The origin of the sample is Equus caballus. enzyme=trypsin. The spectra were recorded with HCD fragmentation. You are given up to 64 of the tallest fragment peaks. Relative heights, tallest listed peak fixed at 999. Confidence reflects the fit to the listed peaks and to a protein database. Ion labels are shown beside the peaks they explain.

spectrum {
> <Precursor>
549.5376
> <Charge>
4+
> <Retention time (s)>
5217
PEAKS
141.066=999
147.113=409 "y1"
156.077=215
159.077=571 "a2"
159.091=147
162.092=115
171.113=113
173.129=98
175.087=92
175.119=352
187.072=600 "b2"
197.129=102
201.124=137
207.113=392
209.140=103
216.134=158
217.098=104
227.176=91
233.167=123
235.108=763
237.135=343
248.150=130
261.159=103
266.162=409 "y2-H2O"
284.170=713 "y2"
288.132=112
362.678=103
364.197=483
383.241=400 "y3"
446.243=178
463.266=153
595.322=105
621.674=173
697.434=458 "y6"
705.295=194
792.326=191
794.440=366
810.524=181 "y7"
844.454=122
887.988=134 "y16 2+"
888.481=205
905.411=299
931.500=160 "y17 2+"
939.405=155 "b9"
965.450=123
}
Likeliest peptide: ADFSGMSSRADLFLSKVVHK (highly likely)
Elemental formula: C97H155N27O29S
Theoretical neutral mass: 2194.1205 Da
Precursor mass error: +0.4 ppm
Species: Equus caballus
Order taken from the database: A1-D2, G5-R9, A10-F13, S15-V17